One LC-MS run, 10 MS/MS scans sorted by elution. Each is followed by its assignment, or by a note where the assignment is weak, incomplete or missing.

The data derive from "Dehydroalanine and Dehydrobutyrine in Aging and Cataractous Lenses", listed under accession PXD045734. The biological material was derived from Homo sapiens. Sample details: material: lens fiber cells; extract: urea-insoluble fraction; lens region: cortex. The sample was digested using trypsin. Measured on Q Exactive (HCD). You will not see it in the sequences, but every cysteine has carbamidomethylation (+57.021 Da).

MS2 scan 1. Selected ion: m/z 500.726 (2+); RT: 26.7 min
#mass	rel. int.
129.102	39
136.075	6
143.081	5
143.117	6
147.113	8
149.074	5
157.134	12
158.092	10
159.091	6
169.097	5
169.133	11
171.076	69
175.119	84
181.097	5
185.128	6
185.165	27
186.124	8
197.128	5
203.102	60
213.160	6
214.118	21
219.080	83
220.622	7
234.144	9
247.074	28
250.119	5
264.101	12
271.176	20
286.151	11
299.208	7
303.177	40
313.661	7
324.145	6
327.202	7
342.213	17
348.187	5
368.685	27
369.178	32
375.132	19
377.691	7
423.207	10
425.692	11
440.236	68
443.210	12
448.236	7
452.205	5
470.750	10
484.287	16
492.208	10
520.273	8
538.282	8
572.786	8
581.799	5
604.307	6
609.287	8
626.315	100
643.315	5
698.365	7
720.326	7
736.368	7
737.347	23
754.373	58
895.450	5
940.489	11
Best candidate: DMQWHQR
Reliability: 99%
Alternatives: none
Theoretical neutral mass: 999.4345 Da; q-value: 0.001; Protein match: Beta-crystallin B2 (CRYBB2, P43320); Order not shown by the fragments: none
Interpreted peaks:
- y1-NH3, 158.092
- imm. W, 159.091
- y1, 175.119
- a2, 219.080
- b2, 247.074
- y2-NH3, 286.151
- y2, 303.177
- y4(2+), 313.661
- internal-WH, 324.145
- y5-NH3(2+), 369.178
- b3, 375.132
- y5(2+), 377.691
- y3-NH3, 423.207
- y3, 440.236
- y6(2+), 443.210
- internal-QWH, 452.205
- precursor-NH3(2+), 492.208
- y4-NH3, 609.287
- y4, 626.315
- y5-NH3, 737.347
- y5, 754.373

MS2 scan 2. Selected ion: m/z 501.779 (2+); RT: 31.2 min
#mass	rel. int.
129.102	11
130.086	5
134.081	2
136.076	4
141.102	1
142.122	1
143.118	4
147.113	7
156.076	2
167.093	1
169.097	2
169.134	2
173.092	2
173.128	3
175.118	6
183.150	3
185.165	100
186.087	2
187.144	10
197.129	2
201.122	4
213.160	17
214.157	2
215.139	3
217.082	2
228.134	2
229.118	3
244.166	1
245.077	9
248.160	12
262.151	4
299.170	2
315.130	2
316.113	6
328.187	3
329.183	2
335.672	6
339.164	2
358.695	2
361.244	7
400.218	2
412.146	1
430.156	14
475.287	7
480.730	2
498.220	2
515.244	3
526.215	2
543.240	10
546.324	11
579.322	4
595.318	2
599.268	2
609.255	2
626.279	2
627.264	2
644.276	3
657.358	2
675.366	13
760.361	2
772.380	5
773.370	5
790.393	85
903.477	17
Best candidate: VIDEANLTK
Reliability: 99%
Alternatives: none
Theoretical neutral mass: 1001.5393 Da; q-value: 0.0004; Protein match: Phakinin (BFSP2, Q13515); Order not shown by the fragments: none
Interpreted peaks:
- y1-H2O, 129.102
- y1-NH3, 130.086
- y1, 147.113
- a2, 185.165
- internal-AN, 186.087
- internal-LT-CO, 187.144
- internal-LT-H2O, 197.129
- internal-ID-CO, 201.122
- b2, 213.160
- internal-LT, 215.139
- internal-DE-CO, 217.082
- internal-NL, 228.134
- internal-ID, 229.118
- internal-DE, 245.077
- y2, 248.160
- internal-ANL, 299.170
- internal-EAN, 315.130
- internal-DEA, 316.113
- b3, 328.187
- y6-H2O(2+), 329.183
- y3, 361.244
- internal-ANLT, 400.218
- internal-DEAN, 430.156
- y4, 475.287
- y5, 546.324
- y6-H2O, 657.358
- y6, 675.366
- y7-H2O, 772.380
- y7-NH3, 773.370
- y7, 790.393
- y8, 903.477

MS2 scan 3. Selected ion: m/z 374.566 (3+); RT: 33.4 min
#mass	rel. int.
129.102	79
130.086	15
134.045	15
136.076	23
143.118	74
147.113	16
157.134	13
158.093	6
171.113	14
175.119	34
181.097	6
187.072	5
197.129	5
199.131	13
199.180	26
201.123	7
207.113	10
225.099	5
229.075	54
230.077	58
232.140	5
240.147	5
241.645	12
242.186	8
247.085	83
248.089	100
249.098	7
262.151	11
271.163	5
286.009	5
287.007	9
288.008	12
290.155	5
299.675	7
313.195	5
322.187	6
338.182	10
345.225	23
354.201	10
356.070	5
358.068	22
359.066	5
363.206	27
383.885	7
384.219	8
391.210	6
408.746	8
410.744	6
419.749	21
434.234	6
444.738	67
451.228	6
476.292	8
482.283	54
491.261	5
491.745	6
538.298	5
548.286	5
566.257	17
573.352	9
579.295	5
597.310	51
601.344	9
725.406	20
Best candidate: GLILKDHGIR
Reliability: 99%
Alternatives: none
Theoretical neutral mass: 1120.6717 Da; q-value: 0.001; Protein match: Plectin (PLEC, Q15149); Order not shown by the fragments: G1-L2, G8-I9
Interpreted peaks:
- a2, 143.118
- y1-NH3, 158.093
- b2, 171.113
- y1, 175.119
- y4(2+), 241.645
- y5-H2O(2+), 290.155
- y3, 345.225
- y6-H2O(2+), 354.201
- y6(2+), 363.206
- y7-H2O(2+), 410.744
- y7(2+), 419.749
- y8(2+), 476.292
- y4, 482.283
- y5-H2O, 579.295
- y5, 597.310
- y6, 725.406

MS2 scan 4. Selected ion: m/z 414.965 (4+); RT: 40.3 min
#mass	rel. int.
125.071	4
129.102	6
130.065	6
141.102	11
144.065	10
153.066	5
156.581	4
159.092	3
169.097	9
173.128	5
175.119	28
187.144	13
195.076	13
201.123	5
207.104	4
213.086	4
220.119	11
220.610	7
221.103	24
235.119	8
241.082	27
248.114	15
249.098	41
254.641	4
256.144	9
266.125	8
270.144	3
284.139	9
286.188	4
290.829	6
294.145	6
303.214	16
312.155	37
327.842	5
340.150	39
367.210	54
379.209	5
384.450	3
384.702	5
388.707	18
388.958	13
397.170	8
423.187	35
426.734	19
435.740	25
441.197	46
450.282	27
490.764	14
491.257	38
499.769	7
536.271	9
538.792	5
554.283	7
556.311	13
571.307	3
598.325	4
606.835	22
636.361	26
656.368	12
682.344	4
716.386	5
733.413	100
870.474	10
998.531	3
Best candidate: unknown

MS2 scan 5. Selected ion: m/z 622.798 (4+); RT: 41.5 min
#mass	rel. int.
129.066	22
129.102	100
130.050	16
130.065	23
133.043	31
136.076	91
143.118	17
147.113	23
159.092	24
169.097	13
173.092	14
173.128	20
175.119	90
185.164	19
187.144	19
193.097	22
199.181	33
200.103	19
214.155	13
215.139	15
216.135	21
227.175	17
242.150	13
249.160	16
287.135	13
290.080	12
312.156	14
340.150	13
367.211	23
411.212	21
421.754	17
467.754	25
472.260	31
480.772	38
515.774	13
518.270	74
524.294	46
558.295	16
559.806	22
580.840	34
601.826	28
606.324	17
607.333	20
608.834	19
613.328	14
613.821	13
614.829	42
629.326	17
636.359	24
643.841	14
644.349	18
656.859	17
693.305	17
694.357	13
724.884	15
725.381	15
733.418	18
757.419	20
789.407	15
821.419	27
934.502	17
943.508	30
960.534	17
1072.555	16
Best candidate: SKYENECECQLLLKEM[Oxidation]LER
Reliability: 90%
Alternatives: none
Theoretical neutral mass: 2487.1444 Da; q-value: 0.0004; Protein match: Filensin (BFSP1, Q12934); Order not shown by the fragments: S1-K2, Y3-C7, C9-Q10, K14-E18
Interpreted peaks:
- imm. C(cam), 133.043
- imm. Y, 136.076
- y1, 175.119
- b2, 216.135
- y2-NH3, 287.135
- y6(2+), 411.212
- y7(2+), 467.754
- y8(2+), 524.294
- y9(2+), 580.840
- y5-CH4SO, 629.326
- y10-NH3(2+), 636.359
- y11(2+), 724.884
- y11(2+) isotope, 725.381
- y6-CH4SO, 757.419
- y12(2+), 789.407
- y6, 821.419
- y7, 934.502

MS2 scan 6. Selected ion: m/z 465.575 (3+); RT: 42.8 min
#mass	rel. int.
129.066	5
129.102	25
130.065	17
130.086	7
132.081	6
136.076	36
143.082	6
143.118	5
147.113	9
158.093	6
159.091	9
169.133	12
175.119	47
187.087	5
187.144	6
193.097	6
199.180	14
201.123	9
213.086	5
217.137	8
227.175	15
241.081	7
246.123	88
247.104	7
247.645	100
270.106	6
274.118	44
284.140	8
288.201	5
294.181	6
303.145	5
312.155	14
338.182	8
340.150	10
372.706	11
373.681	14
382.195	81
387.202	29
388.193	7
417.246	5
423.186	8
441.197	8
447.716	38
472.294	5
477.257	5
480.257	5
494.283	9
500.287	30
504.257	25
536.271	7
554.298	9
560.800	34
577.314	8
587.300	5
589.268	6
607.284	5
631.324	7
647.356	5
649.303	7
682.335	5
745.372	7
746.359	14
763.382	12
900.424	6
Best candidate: [Gln->pyro-Glu]-QYLLMPGDYRR
Reliability: 90%
Alternatives: none
Theoretical neutral mass: 1393.6813 Da; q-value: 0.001; Protein match: Gamma-crystallin D (CRYGD, P07320); Order not shown by the fragments: Q1-Y2, P6-D8, Y9-R10
Interpreted peaks:
- imm. Y, 136.076
- y1-NH3, 158.093
- y1, 175.119
- internal-LL-CO, 199.180
- internal-LL, 227.175
- a2, 247.104
- y3(2+), 247.645
- internal-PGD, 270.106
- y6-NH3(2+), 373.681
- y6(2+), 382.195
- y7(2+), 447.716
- y3-NH3, 477.257
- y3, 494.283
- y8(2+), 504.257
- y9(2+), 560.800
- internal-PGDYR, 589.268
- y5-NH3, 649.303
- y6-H2O, 745.372
- y6-NH3, 746.359
- y6, 763.382

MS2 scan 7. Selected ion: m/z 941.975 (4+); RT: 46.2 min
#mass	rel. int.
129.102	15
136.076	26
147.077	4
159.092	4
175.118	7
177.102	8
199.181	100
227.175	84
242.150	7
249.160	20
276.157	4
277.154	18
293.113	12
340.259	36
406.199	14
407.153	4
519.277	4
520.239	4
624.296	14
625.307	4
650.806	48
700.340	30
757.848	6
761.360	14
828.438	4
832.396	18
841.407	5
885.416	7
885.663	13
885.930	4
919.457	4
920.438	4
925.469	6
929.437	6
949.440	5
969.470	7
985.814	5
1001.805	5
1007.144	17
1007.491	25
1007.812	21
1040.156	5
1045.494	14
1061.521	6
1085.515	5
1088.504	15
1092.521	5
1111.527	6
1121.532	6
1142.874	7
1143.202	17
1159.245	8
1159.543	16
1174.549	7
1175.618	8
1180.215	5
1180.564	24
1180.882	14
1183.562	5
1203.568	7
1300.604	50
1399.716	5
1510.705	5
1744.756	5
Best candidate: IILYENPNFTGKKM[Oxidation]EIIDDDVPSFHAHGYQEK
Reliability: 90%
Alternatives: none
Theoretical neutral mass: 3763.8192 Da; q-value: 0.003; Protein match: Beta-crystallin B2 (CRYBB2, P43320); Order not shown by the fragments: Y4-N6, P7-I16, S23-F24, G28-Q30, E31-K32
Interpreted peaks:
- y1-H2O, 129.102
- imm. Y, 136.076
- a2, 199.181
- b2, 227.175
- internal-LY-CO, 249.160
- y2, 276.157
- internal-LY, 277.154
- internal-YE, 293.113
- b3, 340.259
- internal-LYE, 406.199
- internal-YEN, 407.153
- internal-ILYE, 519.277
- internal-LYEN, 520.239
- y5, 624.296
- y11(2+), 650.806
- y12(2+), 700.340
- y13(2+), 757.848
- y6, 761.360
- y7, 832.396
- y30(4+), 885.416
- y30(4+) isotope, 885.663
- y16(2+), 929.437
- y8, 969.470
- y26(3+), 1007.144
- y30(3+), 1180.215
- b20(2+), 1183.562
- y10, 1203.568
- y11, 1300.604
- y15, 1744.756

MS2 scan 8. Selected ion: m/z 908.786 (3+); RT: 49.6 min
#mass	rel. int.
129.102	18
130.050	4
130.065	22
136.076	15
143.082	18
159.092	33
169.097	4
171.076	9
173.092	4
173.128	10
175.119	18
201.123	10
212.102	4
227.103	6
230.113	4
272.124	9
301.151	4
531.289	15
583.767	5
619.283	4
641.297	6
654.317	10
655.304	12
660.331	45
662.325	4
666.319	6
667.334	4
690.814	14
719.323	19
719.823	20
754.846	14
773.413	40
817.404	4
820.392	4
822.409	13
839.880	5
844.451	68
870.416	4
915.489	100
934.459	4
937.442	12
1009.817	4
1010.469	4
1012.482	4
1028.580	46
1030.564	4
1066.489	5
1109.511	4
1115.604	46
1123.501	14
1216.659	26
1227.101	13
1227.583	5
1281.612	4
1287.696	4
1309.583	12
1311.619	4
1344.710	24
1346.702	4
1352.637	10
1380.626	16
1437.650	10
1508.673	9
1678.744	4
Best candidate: unassigned

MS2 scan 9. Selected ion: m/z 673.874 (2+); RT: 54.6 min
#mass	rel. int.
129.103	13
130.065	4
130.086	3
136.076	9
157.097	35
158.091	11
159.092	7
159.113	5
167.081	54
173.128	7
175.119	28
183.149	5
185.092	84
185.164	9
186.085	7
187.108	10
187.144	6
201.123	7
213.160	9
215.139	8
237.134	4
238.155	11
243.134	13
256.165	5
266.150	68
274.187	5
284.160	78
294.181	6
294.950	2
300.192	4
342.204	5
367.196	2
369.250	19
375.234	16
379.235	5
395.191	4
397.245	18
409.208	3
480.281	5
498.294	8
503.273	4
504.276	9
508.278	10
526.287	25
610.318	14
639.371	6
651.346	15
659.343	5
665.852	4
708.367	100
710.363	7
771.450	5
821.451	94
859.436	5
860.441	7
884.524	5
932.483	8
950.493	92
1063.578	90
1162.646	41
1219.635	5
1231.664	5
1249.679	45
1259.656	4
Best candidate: SPVLEKSSM[Oxidation]PKK
Reliability: 80%
Alternatives: PSVLEKSSM[Oxidation]PKK (confidence 5%)
Interpreted peaks (best match):
- y1-H2O, 129.103
- y1-NH3, 130.086
- a2, 157.097
- b2-H2O, 167.081
- b2, 185.092
- internal-VL-CO, 185.164
- internal-VL, 213.160
- internal-LE-CO, 215.139
- internal-LE, 243.134
- a3, 256.165
- b3-H2O, 266.150
- b3, 284.160
- internal-VLE, 342.204
- a4, 369.250
- b4-H2O, 379.235
- b4, 397.245
- a5, 498.294
- b5-H2O, 508.278
- b5, 526.287
- y7, 821.451
- y8-H2O, 932.483
- y8, 950.493
- y9, 1063.578
- y10, 1162.646

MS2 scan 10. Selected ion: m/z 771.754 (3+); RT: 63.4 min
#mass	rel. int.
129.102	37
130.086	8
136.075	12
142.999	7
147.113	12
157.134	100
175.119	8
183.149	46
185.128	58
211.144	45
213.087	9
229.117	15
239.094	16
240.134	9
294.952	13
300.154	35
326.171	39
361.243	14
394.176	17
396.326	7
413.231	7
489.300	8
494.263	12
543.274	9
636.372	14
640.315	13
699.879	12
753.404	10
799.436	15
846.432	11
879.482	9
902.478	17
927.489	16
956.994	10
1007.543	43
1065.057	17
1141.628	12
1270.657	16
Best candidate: ALDPLLYEKETLQYFQTLK
Reliability: 99%
Alternatives: none
Theoretical neutral mass: 2312.2304 Da; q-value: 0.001; Protein match: Geranylgeranyl transferase type-2 subunit alpha (RABGGTA, Q92696); Order not shown by the fragments: A1-L2, P4-L5, L6-E8, T11-L12, T17-L18
Interpreted peaks:
- y1-H2O, 129.102
- y1-NH3, 130.086
- imm. Y, 136.075
- y1, 147.113
- a2, 157.134
- internal-PL-CO, 183.149
- b2, 185.128
- internal-PL, 211.144
- internal-DP, 213.087
- internal-LD, 229.117
- b3, 300.154
- internal-LDP, 326.171
- y3, 361.243
- y4, 489.300
- y5, 636.372
- y11(2+), 699.879
- y6, 799.436
- y14(2+), 902.478
- y7, 927.489
- y16(2+), 1007.543
- y17(2+), 1065.057
- y9, 1141.628
- y10, 1270.657